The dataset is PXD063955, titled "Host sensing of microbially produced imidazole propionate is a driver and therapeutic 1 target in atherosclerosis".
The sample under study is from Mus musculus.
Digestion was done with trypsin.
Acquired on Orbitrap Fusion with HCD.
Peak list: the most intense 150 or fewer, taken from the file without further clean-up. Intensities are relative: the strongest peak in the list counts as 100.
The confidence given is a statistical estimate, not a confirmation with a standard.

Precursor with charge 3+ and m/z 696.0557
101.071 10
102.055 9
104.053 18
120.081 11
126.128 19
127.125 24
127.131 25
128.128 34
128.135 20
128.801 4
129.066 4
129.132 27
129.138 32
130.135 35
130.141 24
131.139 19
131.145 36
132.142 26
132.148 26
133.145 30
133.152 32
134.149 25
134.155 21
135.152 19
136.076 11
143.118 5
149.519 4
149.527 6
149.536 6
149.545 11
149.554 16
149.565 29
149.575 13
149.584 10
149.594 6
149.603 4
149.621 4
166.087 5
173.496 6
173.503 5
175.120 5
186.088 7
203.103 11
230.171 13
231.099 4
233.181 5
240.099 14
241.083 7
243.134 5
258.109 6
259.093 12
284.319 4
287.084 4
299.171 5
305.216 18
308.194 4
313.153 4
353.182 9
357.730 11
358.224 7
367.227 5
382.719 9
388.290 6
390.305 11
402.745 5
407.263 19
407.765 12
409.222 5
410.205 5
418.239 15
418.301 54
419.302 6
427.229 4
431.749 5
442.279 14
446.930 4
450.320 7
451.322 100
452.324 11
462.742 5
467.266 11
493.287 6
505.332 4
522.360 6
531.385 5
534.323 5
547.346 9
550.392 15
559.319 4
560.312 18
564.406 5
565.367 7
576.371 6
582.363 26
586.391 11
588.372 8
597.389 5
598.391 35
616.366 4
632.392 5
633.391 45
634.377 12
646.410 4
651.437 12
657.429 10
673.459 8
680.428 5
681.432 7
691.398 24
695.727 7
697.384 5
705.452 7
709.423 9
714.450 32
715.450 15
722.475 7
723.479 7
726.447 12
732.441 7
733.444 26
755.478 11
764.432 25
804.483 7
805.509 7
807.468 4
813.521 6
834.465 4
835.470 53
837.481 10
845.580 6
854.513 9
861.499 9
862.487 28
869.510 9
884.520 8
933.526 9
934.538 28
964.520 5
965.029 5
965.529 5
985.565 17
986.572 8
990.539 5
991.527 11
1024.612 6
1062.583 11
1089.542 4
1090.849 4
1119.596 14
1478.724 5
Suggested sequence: AGTK[TMTpro]AAEGVSAADMAK[TMTpro], probability 0.55
Neutral mass: 2085.145 Da
Matched peaks: 101.07 a2, 102.06 immonium E, 104.05 immonium M, 126.13 reporter, 127.13 reporter, 127.13 reporter, 128.13 reporter, 128.14 reporter, 129.13 reporter, 129.14 reporter, 130.14 reporter, 130.14 reporter, 131.14 reporter, 131.15 reporter, 132.14 reporter, 132.15 reporter, 133.15 reporter, 133.15 reporter, 134.15 reporter, 134.16 reporter, 135.15 reporter, 358.22 b5-H2O++, 367.23 b5++, 402.75 b6++, 467.27 b7++, 505.33 y2-NH3, 705.45 a5, 733.44 b5, 804.48 b6, 933.53 b7, 990.54 b8